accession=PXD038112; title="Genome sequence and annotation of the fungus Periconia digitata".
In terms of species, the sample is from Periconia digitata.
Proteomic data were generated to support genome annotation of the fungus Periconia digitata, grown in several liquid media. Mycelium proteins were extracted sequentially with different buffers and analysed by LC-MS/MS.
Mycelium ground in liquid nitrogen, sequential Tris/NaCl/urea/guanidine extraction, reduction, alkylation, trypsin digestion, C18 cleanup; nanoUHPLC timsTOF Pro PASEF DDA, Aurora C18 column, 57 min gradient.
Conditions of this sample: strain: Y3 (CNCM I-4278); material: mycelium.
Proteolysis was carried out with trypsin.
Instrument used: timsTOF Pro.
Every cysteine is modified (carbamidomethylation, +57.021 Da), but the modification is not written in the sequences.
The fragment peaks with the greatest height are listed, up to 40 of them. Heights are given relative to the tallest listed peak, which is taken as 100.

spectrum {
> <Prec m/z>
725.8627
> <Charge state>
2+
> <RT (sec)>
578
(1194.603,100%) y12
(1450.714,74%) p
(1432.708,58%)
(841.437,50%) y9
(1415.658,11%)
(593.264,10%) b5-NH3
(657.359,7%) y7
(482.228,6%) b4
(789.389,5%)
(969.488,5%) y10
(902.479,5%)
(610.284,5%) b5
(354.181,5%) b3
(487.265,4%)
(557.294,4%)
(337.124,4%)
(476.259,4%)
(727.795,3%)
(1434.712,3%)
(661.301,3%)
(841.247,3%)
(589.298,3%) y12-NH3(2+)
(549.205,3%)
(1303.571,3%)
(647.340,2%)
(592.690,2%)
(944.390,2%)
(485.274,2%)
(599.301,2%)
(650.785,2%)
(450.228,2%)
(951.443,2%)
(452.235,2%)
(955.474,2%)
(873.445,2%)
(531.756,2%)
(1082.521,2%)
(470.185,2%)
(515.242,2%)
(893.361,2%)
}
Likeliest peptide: QQPQQPSPSASAPK
Estimated confidence: 0.90
Modified residues: none
Molecular formula: C61H99N19O22
Precursor mass error: -7.1 ppm
Matched intensity: 65%
Cleavages seen: 5 of 13
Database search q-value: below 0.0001